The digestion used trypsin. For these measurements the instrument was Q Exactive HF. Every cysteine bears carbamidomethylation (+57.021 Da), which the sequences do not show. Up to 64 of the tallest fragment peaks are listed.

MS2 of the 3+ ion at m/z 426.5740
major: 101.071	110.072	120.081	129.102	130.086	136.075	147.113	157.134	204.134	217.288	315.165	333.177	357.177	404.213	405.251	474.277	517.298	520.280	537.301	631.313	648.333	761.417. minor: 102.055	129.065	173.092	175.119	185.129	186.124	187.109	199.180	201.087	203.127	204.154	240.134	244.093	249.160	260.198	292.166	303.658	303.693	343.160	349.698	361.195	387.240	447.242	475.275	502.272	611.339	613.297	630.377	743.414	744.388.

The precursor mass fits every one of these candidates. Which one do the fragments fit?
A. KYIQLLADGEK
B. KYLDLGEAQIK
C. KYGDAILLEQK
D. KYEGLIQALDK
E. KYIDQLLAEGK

E. b and y ions that find a matching peak: 5 for A, 6 for B, 8 for C, 2 for D and 12 for E.

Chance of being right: 99%
Peak assignments: immonium Q (101.07) | immonium E (102.06) | y1-H2O (129.10) | y1-NH3 (130.09) | immonium Y (136.08) | y1 (147.11) | internal-LA-CO (157.13) | internal-AE-CO (173.09) | internal-LA (185.13) | y2-H2O (186.12) | y2-NH3 (187.11) | internal-AE (201.09) | b3(2+) (203.13) | y2 (204.13) | internal-DQ (244.09) | b2 (292.17) | y3-H2O (315.17) | y3 (333.18) | internal-IDQ (357.18) | b3-H2O (387.24) | y4 (404.21) | b3 (405.25) | b4-H2O (502.27) | y5 (517.30) | b4 (520.28) | y6 (630.38) | b5-NH3 (631.31) | b5 (648.33) | b6-H2O (743.41) | b6-NH3 (744.39) | b6 (761.42)